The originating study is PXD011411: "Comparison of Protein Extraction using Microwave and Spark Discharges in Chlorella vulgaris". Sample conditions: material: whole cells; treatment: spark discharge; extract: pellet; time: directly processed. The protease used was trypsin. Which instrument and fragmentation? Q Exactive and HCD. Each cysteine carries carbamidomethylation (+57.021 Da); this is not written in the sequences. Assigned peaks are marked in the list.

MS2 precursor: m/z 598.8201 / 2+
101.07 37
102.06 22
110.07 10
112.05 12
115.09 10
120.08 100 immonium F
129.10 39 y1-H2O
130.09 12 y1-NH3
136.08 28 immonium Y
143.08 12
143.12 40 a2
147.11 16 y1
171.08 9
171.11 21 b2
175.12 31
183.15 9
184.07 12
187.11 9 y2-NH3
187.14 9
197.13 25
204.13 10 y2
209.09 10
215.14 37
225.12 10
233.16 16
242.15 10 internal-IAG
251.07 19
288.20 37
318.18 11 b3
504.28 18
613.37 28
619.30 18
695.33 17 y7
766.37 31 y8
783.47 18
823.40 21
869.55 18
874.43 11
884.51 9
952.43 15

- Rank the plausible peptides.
  VAFIAGYGDVGK (secure, 99%)
Likely also present: ELEGFDSELR (2+, m/z 597.79): 175.12 = y1; 288.20 = y2; 504.28 = y4; 619.30 = y5; 823.40 = y7; 952.43 = y8